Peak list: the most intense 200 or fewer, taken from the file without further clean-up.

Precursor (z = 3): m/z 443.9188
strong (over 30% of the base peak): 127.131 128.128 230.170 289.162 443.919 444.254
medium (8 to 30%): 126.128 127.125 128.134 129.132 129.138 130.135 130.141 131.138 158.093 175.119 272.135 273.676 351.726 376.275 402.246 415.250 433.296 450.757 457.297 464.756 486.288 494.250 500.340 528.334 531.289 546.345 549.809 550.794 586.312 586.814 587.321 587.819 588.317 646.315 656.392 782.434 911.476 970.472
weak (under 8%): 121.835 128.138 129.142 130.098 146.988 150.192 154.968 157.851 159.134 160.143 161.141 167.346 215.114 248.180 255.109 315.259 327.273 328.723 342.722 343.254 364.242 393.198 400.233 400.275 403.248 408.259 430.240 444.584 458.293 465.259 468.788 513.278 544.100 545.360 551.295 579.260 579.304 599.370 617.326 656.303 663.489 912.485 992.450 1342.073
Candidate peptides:
1. [+229.1629]-LGGARDELGGR: 99%
Precursor mass error: -1.3 ppm; Share of listed intensity explained: 68%; Cleavages seen: 10 of 10; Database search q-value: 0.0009; Protein match: Cleavage and polyadenylation specificity factor subunit 1 (CPSF1, Q10570); Protein's organism: Homo sapiens; Residues the ladder does not order: none
Fragment matches: 443.919 (parent+++) | 230.170 (cleaved tag) | 444.254 (parent+++ 13C) | 128.128 (reporter) | 289.162 (y3) | 127.131 (reporter) | 402.246 (y4) | 531.289 (y5) | 175.119 (y1) | 131.138 (reporter) | 457.297 (b3) | 464.756 (b7++) | 128.134 (reporter) | 127.125 (reporter) | 158.093 (y1-NH3) | 494.250 (y10++) | 129.132 (reporter) | 126.128 (reporter) | 782.434 (b6-NH3) | 646.315 (y6) | 528.334 (b4) | 130.141 (reporter) | 129.138 (reporter) | 272.135 (y3-NH3) | 970.472 (y10-NH3) | 130.135 (reporter) | 500.340 (a4) | 911.476 (b7-NH3) | 549.809 (b9++) | 400.233 (b6++) | 343.254 (b1) | 513.278 (y5-H2O) | 393.198 (y7-NH3++) | 342.722 (b5++) | 400.275 (b2) | 315.259 (a1) | 403.248 (y4 13C) | 912.485 (b7-NH3 13C) | 465.259 (b7++ 13C) | 444.584 (parent+++ 13C2) | 215.114 (y2-NH3) | 128.138 (reporter) | 129.142 (reporter)

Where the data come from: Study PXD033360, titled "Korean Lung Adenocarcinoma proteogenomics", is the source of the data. The sample was taken from Homo sapiens. Sample conditions: material: lung tissue; clinical group: never-smoker lung adenocarcinoma without EGFR or ALK alteration; extract: tryptic peptides, high-pH reversed-phase fraction, global proteome; fraction: 12. Digestion was done with trypsin. Setup: Q Exactive, HCD.